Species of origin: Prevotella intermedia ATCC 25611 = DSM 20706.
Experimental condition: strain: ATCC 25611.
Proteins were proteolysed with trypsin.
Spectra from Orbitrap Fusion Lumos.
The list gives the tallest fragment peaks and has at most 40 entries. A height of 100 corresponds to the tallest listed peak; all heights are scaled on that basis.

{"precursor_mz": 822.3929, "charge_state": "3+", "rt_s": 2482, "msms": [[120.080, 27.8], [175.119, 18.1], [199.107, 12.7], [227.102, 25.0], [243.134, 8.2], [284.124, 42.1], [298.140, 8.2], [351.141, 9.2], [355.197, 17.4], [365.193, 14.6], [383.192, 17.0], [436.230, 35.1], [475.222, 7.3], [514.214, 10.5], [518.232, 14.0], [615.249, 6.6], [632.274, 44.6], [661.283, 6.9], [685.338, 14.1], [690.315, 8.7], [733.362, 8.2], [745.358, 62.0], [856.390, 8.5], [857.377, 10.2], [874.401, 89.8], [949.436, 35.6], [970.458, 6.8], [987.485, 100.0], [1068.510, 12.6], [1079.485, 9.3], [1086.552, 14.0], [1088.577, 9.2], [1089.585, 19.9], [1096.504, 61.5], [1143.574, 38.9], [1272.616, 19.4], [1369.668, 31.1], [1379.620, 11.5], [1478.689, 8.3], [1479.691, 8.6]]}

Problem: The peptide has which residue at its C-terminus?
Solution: That is arginine (R).

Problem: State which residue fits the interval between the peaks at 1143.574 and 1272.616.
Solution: The residue mass of glutamate (E) is 129.043, which matches the gap of 129.042.

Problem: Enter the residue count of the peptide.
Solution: The peptide is 22 residues long.

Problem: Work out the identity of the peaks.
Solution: 175.119 is y1+, 518.232 is y4+, 632.274 is y5+, 745.358 is y6+, 874.401 is y7+, 987.485 is y8+, 1086.552 is y9+, 1143.574 is y10+, 1272.616 is y11+, 1369.668 is y12+, 685.338 is y12++, 365.193 is b3+, 436.230 is b4+, 733.362 is b7+, 949.436 is b9+, 475.222 is b9++, 1096.504 is b10+, 1379.620 is b13+, 690.315 is b13++, 1478.689 is b14+, 615.249 is y5-NH3+, 856.390 is y7-H2O+, 857.377 is y7-NH3+, 970.458 is y8-NH3+, 1079.485 is b10-NH3+, 1068.510 is a10+, 199.107 is PE-CO internal, 227.102 is PE internal, 243.134 is IE internal, 284.124 is PEG internal, 298.140 is APE internal, 383.192 is PEGV internal, 514.214 is PEATD internal, 661.283 is PEATDF internal, 120.080 is imm(F), 1479.691 is b14+ 13C

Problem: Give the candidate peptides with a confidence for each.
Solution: LNHAPEATDFPEGVIELNNNDR [99%]